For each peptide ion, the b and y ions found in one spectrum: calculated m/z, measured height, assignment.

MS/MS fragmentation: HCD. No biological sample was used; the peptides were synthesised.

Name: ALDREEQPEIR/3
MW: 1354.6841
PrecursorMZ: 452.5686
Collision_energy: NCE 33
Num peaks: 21
175.119 21 y1
185.128 14 b2
228.632 1 b4++
257.653 29 y4++
288.203 69 y2
293.153 1 b5++
300.155 1 b3
357.674 2 b6++
417.246 15 y3
421.704 1 b7++
456.257 3 b4
514.298 100 y4
528.775 19 y8++
585.299 6 b5
586.289 75 y9++
591.293 1 b10++
642.357 5 y5
642.831 22 y10++
714.342 30 b6
842.400 9 b7
900.442 2 y7

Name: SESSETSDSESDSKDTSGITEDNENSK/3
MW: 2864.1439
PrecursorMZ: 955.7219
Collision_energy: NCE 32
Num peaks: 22
147.113 9 y1
217.082 57 b2
234.145 21 y2
304.114 27 b3
348.188 50 y3
468.699 8 y8++
477.230 15 y4
591.273 65 y5
706.300 54 y6
812.868 25 y15++
835.343 58 y7
913.898 17 y17++
936.391 100 y8
978.419 9 y18++
1021.935 30 y19++
1079.449 20 y20++
1080.433 11 b21++
1106.496 40 y10
1122.965 82 y21++
1193.528 40 y11
1294.576 19 y12
1409.603 28 y13

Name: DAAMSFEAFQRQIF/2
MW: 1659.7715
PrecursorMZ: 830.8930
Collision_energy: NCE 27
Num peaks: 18
166.086 40 y1
187.071 30 b2
258.108 100 b3
279.170 13 y2
389.149 19 b4
476.181 22 b5
563.330 29 y4
623.249 10 b6
627.782 11 b11++
691.389 17 y5
691.812 15 b12++
838.457 41 y6
909.494 37 y7
1038.537 32 y8
1185.605 32 y9
1254.557 9 b11
1272.637 32 y10
1382.616 21 b12

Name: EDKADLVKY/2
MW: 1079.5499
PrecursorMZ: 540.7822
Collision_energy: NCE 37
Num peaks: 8
182.081 71 y1
310.176 100 y2
373.172 10 b3
444.209 12 b4
450.245 9 b8++
559.236 30 b5
672.320 29 b6
771.388 12 b7

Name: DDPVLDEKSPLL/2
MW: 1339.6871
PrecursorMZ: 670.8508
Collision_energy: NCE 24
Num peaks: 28
132.102 8 y1
231.061 4 b2
245.186 2 y2
328.114 20 b3
342.239 13 y3
427.182 27 b4
429.271 5 y4
456.719 1 b8++
457.763 1 y8++
500.235 1 b9++
507.298 1 y9++
540.266 19 b5
548.761 11 b10++
555.824 100 y10++
557.366 6 y5
605.304 10 b11++
613.337 1 y11++
655.293 3 b6
686.408 8 y6
784.336 2 b7
801.435 24 y7
912.431 1 b8
914.519 24 y8
999.463 8 b9
1013.588 3 y9
1096.516 1 b10
1110.641 2 y10
1209.600 5 b11